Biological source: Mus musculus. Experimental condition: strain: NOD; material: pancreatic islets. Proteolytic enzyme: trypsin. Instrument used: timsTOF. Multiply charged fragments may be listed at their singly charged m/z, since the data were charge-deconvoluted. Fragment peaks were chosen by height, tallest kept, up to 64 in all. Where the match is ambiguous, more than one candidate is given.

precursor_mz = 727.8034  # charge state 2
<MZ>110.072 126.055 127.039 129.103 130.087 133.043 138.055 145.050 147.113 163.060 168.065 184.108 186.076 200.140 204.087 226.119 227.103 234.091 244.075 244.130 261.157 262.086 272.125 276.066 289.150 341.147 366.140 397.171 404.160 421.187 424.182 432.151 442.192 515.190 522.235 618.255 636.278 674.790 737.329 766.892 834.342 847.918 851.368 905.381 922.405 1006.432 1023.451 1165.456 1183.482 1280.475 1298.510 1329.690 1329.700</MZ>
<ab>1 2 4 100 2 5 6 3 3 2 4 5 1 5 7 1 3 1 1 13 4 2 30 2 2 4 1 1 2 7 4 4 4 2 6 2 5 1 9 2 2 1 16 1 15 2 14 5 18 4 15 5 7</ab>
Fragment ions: y1 +K at 147.11, y2 +N at 261.16, y3 +C[Carbamidomethyl] at 421.19, y4 +T at 522.24, y5 +N at 636.28, y6 +T at 737.33, y7 +N at 851.37, y8 +A at 922.41, y9 +T at 1023.45, y10 +C[Carbamidomethyl] at 1183.48, y11 +D at 1298.51, b2 +[Carbamidomethyl]-VD at 272.13, b3 +C[Carbamidomethyl] at 432.15, y1-NH3 at 130.09, y7-NH3 at 834.34, y8-NH3 at 905.38, y9-NH3 at 1006.43, b4-H2O at 515.19, a1 at 129.10, a2 at 244.13, a3 at 404.16, internal C[Carbamidomethyl]T-CO at 234.09, internal C[Carbamidomethyl]T-H2O at 244.08, internal C[Carbamidomethyl]T at 262.09, internal DC[Carbamidomethyl] at 276.07, imm. C(cam) at 133.04
Best match: [Carbamidomethyl]-VDC[Carbamidomethyl]TANTNTC[Carbamidomethyl]NK [0.85]
Molecular formula: C54H91N19O24S2
Calculated mass: 1453.5926 Da
Bonds covered: 11 of 11
Protein: Protein disulfide-isomerase A3 (Pdia3, P27773)
Order not fixed by the main ion series: none